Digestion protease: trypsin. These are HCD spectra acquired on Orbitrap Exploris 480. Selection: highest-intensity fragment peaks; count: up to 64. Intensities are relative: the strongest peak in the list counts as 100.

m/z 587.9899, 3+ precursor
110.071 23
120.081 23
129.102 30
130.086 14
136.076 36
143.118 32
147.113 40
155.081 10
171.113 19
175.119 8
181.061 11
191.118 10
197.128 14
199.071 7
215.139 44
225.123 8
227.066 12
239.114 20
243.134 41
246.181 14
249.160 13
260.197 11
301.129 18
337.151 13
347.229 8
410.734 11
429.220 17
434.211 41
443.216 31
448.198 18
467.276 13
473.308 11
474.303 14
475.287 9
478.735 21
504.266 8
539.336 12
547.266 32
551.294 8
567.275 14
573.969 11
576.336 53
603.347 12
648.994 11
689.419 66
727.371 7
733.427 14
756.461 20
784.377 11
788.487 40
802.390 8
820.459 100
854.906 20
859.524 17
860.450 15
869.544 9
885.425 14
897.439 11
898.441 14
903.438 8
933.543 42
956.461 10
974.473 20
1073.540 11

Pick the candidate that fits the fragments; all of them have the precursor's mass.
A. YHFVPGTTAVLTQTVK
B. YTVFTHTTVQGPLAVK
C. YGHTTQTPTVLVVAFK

A; YHFVPGTTAVLTQTVK. Tally of matched b and y ions: 15 for A, 2 for B and 1 for C.

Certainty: high, 99%
Ion assignments: imm(H) = 110.071, imm(F) = 120.081, y1-H2O = 129.102, y1-NH3 = 130.086, imm(Y) = 136.076, internal-AV-CO = 143.118, y1 = 147.113, internal-PG = 155.081, internal-AV = 171.113, internal-VP = 197.128, internal-LT = 215.139, y2 = 246.181, b2 = 301.129, y3 = 347.229, b8-H2O^2 = 443.216, b3 = 448.198, y4 = 475.287, b9-H2O^2 = 478.735, b4 = 547.266, y5 = 576.336, y6 = 689.419, b7-H2O = 784.377, y7 = 788.487, b7 = 802.390, y8 = 859.524, b8-H2O = 885.425, b8 = 903.438, b9-H2O = 956.461, b9 = 974.473, b10 = 1073.540